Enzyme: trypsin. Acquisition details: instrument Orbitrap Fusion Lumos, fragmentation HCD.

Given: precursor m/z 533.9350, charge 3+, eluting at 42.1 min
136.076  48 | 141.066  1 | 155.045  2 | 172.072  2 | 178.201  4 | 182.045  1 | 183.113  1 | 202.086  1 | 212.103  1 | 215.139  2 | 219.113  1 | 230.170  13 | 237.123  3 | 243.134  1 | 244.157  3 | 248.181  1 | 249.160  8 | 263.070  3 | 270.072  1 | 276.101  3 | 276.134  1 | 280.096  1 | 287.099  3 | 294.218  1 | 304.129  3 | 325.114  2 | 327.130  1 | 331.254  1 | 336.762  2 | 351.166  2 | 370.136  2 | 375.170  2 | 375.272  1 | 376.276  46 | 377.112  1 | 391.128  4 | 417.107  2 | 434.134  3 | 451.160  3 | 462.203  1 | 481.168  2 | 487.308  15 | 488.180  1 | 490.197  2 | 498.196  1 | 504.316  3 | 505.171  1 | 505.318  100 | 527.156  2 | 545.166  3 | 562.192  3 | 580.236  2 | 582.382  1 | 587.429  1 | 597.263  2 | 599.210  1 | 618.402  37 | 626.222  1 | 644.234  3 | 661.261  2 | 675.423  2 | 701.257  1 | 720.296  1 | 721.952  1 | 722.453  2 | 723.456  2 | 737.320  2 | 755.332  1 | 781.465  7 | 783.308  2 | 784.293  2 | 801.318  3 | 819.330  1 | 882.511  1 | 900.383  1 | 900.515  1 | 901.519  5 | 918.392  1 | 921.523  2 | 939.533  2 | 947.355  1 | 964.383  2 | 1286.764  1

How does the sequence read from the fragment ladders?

The 3+ precursor at m/z 533.9350 corresponds to a neutral mass of 1598.783 Da.

y ions read from the C-terminal end; the starting point is water plus a proton (19.018):
y1 376.276: +357.258 = K(+229.16)
y2 505.318: +129.042 = E
y3 618.402: +113.084 = L/I
y4 781.465: +163.063 = Y
y5 882.511: +101.046 = T
y6 939.533: +57.022 = G
Interval from the last y ion to the full peptide (MH+): 660.26 = a gap (residues unknown)

b series read N-terminus first; origin at a proton (1.007):
b2 172.072: +171.065 = a gap that fits G + N (order open)
b3 287.099: +115.027 = D
b4 434.134: +147.035 = M(+15.99)
b5 562.192: +128.058 = Q
b6 661.261: +99.069 = V
b8 819.330: +158.069 = a gap that fits A + S, or G + T (order open)

Sequence with mass gaps: [171.065]DM[Oxidation]QVGTYLEK[TMT6plex]. I and L are not distinguished.

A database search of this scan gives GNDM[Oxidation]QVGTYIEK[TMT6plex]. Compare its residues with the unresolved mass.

GN accounts for the 171.065 gap (calc. 171.064).
Calculated mass 1598.781 Da; observed 1598.783 Da.

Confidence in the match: very high, 99%
Assignments:
136.076	imm(Y)
155.045	b2-17
172.072	b2
215.139	internal-IE-28
230.170	intact tag
243.134	internal-IE
244.157	y2-18(2+)
263.070	internal-DM[Oxidation]
270.072	b3-17
276.101	internal-M[Oxidation]Q
287.099	b3
370.136	b4-64
375.170	internal-M[Oxidation]QV
376.276	y1
377.112	internal-NDM[Oxidation]
391.128	internal-DM[Oxidation]Q
417.107	b4-17
434.134	b4
487.308	y2-18
490.197	internal-DM[Oxidation]QV
498.196	b5-64
505.171	internal-NDM[Oxidation]Q
505.318	y2
545.166	b5-17
562.192	b5
597.263	b6-64
618.402	y3
644.234	b6-17
661.261	b6
701.257	b7-17
755.332	b8-64
781.465	y4
801.318	b8-18
819.330	b8
882.511	y5
918.392	b9-64
921.523	y6-18
939.533	y6
964.383	b9-18